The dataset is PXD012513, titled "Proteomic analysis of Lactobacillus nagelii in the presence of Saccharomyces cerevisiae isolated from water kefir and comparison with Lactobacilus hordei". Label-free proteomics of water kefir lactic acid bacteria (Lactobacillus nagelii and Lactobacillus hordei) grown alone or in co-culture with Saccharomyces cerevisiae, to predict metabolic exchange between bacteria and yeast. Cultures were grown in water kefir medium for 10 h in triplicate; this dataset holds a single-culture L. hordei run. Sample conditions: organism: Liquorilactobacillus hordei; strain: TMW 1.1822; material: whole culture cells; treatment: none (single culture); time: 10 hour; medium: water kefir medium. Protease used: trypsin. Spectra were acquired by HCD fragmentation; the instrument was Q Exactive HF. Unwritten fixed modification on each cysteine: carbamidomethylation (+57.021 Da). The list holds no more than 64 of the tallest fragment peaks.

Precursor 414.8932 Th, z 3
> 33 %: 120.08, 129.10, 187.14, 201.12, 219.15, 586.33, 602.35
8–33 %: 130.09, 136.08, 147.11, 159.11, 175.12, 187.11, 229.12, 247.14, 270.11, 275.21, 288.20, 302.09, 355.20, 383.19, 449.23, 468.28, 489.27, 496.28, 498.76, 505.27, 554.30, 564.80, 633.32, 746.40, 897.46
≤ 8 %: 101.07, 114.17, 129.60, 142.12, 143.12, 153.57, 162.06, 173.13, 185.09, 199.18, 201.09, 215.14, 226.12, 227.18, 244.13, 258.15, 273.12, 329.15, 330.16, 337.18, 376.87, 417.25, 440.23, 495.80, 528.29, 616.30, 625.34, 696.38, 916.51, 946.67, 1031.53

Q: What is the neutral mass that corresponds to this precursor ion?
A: Result 1241.658 Da; calc: (m/z − 1.00728) × 3.

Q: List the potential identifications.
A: VFVSNAAHELR (0.90)

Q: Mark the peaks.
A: 120.08 immonium F | 175.12 y1+ | 219.15 a2+ | 247.14 b2+ | 273.12 SNA internal | 288.20 y2+ | 417.25 y3+ | 449.23 y8++ | 498.76 y9++ | 554.30 y4+ | 625.34 y5+ | 696.38 y6+ | 897.46 y8+